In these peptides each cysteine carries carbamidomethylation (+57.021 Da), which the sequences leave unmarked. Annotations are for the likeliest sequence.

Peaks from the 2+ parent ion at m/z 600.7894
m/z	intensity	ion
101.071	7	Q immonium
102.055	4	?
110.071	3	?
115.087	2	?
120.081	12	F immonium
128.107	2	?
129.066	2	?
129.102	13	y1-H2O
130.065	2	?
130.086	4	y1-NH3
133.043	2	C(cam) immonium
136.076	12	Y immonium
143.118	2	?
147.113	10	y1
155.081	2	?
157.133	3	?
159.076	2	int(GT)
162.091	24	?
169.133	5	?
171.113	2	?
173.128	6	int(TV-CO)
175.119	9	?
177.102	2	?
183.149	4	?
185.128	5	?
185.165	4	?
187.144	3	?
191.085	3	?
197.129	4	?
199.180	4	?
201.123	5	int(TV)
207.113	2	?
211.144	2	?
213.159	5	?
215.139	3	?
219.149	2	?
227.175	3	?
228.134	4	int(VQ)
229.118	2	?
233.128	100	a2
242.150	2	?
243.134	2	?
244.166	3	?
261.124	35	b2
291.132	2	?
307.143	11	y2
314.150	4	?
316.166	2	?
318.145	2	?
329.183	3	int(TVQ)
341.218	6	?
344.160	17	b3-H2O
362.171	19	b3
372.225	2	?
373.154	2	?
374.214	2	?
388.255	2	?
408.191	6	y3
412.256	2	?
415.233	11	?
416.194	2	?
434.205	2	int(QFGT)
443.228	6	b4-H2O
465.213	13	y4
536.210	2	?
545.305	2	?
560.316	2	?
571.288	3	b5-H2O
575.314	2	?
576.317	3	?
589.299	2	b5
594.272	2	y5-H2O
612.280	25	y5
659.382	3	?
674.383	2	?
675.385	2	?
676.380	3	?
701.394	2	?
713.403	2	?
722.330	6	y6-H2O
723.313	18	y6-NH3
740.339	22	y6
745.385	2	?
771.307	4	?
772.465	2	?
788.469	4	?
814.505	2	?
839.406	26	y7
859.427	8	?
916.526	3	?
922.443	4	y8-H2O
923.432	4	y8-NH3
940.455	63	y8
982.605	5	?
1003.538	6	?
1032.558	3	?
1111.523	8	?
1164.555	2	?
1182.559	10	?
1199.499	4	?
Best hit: [Delta:H(2)C(2)]-AYTVQFGTCK - about even

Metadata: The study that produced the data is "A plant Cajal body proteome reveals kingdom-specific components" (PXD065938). Sample from Nicotiana benthamiana. Experimental condition: material: leaf nuclear fractions and isolated Cajal bodies; extract: fluorescence-activated sorted nuclei and particles, crosslink reversed; method: label-free, Orbitrap Exploris 480, top20 HCD; pooled peak list. Proteins were subjected to digestion with trypsin. The software merged each recognised isotope cluster into one peak at charge 1.